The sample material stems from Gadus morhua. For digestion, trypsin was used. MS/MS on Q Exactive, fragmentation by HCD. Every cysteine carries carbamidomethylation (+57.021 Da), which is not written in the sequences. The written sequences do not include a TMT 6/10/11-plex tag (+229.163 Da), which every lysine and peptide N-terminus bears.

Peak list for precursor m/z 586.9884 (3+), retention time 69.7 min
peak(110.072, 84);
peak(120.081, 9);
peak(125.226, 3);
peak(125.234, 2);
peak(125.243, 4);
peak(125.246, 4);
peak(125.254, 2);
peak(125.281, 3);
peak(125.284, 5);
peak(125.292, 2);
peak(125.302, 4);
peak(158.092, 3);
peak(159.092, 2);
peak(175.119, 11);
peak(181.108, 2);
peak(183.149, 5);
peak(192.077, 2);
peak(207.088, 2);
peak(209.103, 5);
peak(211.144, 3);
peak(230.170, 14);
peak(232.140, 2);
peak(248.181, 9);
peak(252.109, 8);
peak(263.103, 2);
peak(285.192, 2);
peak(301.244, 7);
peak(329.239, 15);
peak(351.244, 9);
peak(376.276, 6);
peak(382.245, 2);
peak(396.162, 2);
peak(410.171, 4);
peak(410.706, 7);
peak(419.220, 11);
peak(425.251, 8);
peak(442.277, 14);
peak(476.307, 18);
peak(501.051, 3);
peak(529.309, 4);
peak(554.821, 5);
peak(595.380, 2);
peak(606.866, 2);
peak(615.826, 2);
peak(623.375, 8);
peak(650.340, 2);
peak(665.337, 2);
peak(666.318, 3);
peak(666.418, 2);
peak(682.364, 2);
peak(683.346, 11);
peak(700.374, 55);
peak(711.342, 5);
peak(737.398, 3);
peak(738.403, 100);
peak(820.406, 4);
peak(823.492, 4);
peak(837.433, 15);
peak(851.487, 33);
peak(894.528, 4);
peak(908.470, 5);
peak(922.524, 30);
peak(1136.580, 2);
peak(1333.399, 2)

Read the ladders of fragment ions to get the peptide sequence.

Neutral mass 1757.943 Da (precursor m/z 586.9884, 3+).

y-ion ladder, read starting at the C-terminus, from H2O plus a proton (19.018):
y1 175.119: +156.101 = R
y2 232.140: +57.021 = G
y4 442.277: +210.137 = a gap (could be L/I + P, in either order)
y5 529.309: +87.032 = S
y7 700.374: +171.065 = a gap (could be G + N, in either order)
y8 837.433: +137.059 = H
y9 908.470: +71.037 = A
y11 1136.580: +228.110 = a gap (could be D + L/I, or E + V, or M + P, in either order)
Spacing between the final y ion and MH+: 622.37 = a stretch of undetermined residues

The b series is read from the N-terminus and starts from a proton (1.007):
b1 329.239: +328.232 = V with the terminal +229.16
b2 476.307: +147.068 = F
b3 623.375: +147.068 = F
b4 738.403: +115.028 = D
b5 851.487: +113.084 = L/I
b6 922.524: +71.037 = A

Together the steps give VFFDLAH(171.065 Da)S(210.137 Da)GR, with each open stretch written as its mass. Any L could be I.

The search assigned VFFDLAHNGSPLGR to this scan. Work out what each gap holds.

NG weighs 171.064, for the gap of 171.065.
PL weighs 210.137, for the gap of 210.137.
Peptide mass: 1757.942 Da (calculated).

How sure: near certain
Assignments:
| m/z | ion |
|---|---|
| 175.119 | y1 +R |
| 232.140 | y2 +G |
| 442.277 | y4 +PL |
| 529.309 | y5 +S |
| 700.374 | y7 +NG |
| 837.433 | y8 +H |
| 419.220 | y8(2+) |
| 908.470 | y9 +A |
| 1136.580 | y11 +DL |
| 329.239 | b1 +V |
| 476.307 | b2 +F |
| 623.375 | b3 +F |
| 738.403 | b4 +D |
| 851.487 | b5 +L |
| 922.524 | b6 +A |
| 615.826 | b9(2+) +HNG |
| 158.092 | y1-17 |
| 425.251 | y4-17 |
| 682.364 | y7-18 |
| 683.346 | y7-17 |
| 820.406 | y8-17 |
| 410.706 | y8-17(2+) |
| 650.340 | b10-18(2+) |
| 301.244 | a1 |
| 595.380 | a3 |
| 823.492 | a5 |
| 894.528 | a6 |
| 181.108 | int. AH-28 |
| 183.149 | int. PL-28 |
| 209.103 | int. AH |
| 211.144 | int. PL |
| 252.109 | int. HN |
| 263.103 | int. FD |
| 396.162 | int. HNGS |
| 410.171 | int. FFD |
| 110.072 | H immonium |
| 120.081 | F immonium |
| 230.170 | tag ion |